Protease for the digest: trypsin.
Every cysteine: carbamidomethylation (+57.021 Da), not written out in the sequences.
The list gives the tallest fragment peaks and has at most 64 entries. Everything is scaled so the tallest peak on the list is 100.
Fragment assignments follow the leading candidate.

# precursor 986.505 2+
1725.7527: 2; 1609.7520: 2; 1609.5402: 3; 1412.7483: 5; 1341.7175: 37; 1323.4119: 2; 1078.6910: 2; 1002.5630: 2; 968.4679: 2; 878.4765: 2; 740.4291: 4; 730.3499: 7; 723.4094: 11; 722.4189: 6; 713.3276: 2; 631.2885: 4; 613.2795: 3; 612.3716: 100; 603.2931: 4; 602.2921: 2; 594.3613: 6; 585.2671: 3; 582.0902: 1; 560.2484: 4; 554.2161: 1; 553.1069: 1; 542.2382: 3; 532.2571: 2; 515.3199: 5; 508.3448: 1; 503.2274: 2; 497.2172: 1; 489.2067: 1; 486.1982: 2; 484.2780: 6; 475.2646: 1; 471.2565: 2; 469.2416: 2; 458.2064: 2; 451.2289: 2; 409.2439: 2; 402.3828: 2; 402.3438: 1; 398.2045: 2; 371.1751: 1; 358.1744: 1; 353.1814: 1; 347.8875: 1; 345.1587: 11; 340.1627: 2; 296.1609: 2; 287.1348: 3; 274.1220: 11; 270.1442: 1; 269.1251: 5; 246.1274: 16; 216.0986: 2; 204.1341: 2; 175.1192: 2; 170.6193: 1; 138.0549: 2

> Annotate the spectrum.
y2 204.1341, y5 515.3199, y6 612.3716, y7 740.4291, y9 1002.5630, y13 1341.7175, y14 1412.7483, b2 274.1220, b3 345.1587, b5 489.2067, b6 560.2484, b7 631.2885, y6-H2O 594.3613, y7-H2O 722.4189, y7-NH3 723.4094, b6-H2O 542.2382, b7-H2O 613.2795, a2 246.1274, a6 532.2571, a7 603.2931, internal-ASG 216.0986, internal-PGN 269.1251, internal-ASGA 287.1348, internal-PPT 296.1609, internal-APGN 340.1627, internal-PPTL 409.2439, internal-PGNAY 503.2274, internal-PGNAYV 602.2921

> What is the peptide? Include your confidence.
CLASGAAPGNAYVQPPTLGK
Confidence in the match: very strong, 99%
Close rivals: n/a

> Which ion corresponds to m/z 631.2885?
Ion: b7. m/z: 631.2885. Corresponds to the first 7 residues (CLASGAA), charge 1+.

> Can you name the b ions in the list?
b2, b3, b5, b6 and b7.